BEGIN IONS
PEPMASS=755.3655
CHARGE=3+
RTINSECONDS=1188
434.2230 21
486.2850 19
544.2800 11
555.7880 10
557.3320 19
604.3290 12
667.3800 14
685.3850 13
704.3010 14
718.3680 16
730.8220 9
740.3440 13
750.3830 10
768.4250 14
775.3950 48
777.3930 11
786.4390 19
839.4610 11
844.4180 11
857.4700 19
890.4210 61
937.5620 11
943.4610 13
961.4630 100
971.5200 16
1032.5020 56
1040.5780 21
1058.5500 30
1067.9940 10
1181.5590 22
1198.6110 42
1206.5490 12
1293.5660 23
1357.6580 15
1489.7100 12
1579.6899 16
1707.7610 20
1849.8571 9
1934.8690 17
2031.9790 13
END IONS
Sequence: LTVTAAQTANSC[+71.0371]AADGNGIADTK
Confidence: 90%
Molecular formula: C91H154N28O37S
Error: -0.2 ppm
Cleavages seen: 15 of 22
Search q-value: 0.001
Neutral mass: 2263.075 Da
Assigned peaks:
y4: 434.2230
y6: 604.3290
y7: 718.3680
y8: 775.3950
y9: 890.4210
y10: 961.4630
y11: 1032.5020
y12: 1206.5490
y13: 1293.5660
y14++: 704.3010
y16: 1579.6899
y17: 1707.7610
y19: 1849.8571
b5: 486.2850
b6: 557.3320
b7: 685.3850
b8: 786.4390
b9: 857.4700
b10: 971.5200
b11: 1058.5500
b15: 1489.7100
y10-H2O: 943.4610
y15-H2O++: 730.8220
y21-H2O: 2031.9790
b7-H2O: 667.3800
b8-H2O: 768.4250
b9-H2O: 839.4610
b14-NH3: 1357.6580

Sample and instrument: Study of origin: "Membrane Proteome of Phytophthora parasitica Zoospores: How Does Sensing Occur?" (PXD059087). Species sampled: Phytophthora nicotianae. The sample: material: zoospore cell body membrane fraction; time: zoospore stage; medium: V8 liquid medium, then 2% water agar for 7 days, zoospores released in water; extract: membrane-enriched (Mem-PER), SDS-PAGE gel band in-gel tryptic digest. The sample was digested using trypsin. Instrument | timsTOF Pro.